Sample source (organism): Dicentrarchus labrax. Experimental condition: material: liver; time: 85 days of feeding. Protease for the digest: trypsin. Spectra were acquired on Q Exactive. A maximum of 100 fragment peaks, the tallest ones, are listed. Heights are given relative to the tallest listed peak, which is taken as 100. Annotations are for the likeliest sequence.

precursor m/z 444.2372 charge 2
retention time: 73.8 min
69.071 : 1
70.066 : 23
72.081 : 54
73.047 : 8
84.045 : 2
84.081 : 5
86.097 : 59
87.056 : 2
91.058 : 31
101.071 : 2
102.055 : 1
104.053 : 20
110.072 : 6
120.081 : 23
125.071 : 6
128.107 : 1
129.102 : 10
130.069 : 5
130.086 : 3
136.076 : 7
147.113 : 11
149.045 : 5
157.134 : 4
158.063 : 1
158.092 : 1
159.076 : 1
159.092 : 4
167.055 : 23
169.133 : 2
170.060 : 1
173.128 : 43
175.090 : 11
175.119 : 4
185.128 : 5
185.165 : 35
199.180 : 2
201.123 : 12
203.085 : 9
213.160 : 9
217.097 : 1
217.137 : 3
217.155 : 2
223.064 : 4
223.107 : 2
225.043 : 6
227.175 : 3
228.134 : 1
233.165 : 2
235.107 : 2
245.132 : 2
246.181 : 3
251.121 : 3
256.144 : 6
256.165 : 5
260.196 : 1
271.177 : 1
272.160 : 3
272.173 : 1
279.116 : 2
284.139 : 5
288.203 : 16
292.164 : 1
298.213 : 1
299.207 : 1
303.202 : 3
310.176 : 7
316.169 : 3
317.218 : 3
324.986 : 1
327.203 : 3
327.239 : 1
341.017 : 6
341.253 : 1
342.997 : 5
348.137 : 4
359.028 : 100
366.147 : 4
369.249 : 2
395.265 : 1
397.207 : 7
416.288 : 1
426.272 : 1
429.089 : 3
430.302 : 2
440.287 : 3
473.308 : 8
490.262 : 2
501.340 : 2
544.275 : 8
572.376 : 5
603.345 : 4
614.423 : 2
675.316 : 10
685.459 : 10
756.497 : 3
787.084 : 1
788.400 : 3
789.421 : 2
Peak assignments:
y1 +K: 147.11
y2 +Y: 310.18
y3 +S: 397.21
y4 +F: 544.28
y5 +M: 675.32
y6 +L: 788.40
b2 +VL: 213.16
y1-H2O: 129.10
y1-NH3: 130.09
y2-H2O: 292.16
a2: 185.17
internal MFS-H2O: 348.14
internal MFS: 366.15
V immonium: 72.08
K-NH3 immonium: 84.08
L/I immonium: 86.10
M immonium: 104.05
F immonium: 120.08
Y immonium: 136.08
Ranked matches:
1. VLMFSYK - confident
PTMs: none; Chemical formula: C43H66N8O10S; Monoisotopic mass: 886.4623 Da; Bond coverage: 6 of 6; Precursor neutral mass: 886.460 Da; Stretches of unproven order: none
Likely interfering peptide: MALVGLGVK (2+), giving b2 203.09, y2 246.18, y3 303.20, b3 316.17, y4 416.29, y5 473.31, y6 572.38, y7 685.46, y8 756.50